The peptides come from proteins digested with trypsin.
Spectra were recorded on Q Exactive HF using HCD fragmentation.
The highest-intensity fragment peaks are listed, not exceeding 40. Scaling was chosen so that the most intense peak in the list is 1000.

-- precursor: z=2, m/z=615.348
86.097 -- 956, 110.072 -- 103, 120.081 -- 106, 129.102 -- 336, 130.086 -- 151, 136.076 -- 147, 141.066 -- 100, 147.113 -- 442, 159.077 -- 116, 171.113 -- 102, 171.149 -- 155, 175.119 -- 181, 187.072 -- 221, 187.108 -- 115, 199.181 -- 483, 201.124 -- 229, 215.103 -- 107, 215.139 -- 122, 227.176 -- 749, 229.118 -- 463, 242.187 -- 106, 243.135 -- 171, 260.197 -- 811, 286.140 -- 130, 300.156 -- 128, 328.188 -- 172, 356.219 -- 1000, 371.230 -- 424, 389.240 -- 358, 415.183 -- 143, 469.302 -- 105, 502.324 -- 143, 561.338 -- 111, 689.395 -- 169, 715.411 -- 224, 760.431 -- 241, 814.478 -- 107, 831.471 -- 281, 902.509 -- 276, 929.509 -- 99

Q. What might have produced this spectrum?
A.
1. LDVAAAQATTIR: 99%

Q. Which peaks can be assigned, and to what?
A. 86.097 L/I immonium | 175.119 y1 | 201.124 a2 | 229.118 b2 | 286.140 internal DVA | 328.188 b3 | 561.338 y5 | 689.395 y6 | 760.431 y7 | 831.471 y8 | 902.509 y9
Probable co-eluting peptide: ADLDVVNQNIK/2 at m/z 614.83, with 147.113 y1 | 187.072 b2 | 260.197 y2 | 300.156 b3 | 415.183 b4 | 715.411 y6 | 814.478 y7 | 929.509 y8